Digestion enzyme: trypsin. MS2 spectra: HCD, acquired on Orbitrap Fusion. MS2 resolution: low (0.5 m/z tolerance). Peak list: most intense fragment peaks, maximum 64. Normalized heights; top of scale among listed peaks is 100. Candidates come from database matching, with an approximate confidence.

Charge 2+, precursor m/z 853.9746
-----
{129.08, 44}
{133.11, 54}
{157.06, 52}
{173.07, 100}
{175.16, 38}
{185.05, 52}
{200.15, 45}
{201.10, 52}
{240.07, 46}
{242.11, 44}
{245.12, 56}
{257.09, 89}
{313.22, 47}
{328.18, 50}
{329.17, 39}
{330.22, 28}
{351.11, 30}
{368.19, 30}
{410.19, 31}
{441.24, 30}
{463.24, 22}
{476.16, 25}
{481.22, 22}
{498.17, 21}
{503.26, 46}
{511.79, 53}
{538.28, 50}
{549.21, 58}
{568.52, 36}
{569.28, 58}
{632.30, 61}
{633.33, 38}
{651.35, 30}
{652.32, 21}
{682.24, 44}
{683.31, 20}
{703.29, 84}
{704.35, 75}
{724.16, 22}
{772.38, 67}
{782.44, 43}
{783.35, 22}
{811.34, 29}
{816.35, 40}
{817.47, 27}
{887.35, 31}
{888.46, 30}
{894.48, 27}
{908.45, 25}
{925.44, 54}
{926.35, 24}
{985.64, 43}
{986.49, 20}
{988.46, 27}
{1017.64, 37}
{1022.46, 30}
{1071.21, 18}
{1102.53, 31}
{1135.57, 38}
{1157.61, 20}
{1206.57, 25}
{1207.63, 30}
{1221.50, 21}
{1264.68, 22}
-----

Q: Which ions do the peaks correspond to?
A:
245.12,y2
782.44,y7
185.05,b2
313.22,b3
441.24,b4
569.28,b5
682.24,b6
811.34,b7
925.44,b8
1022.46,b9
1135.57,b10
1206.57,b11
908.45,b8-NH3
157.06,a2
683.31,b6+i
783.35,y7+i
926.35,b8+i

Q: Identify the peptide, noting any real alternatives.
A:
1. AIQQQIENPLAQQIL [99%]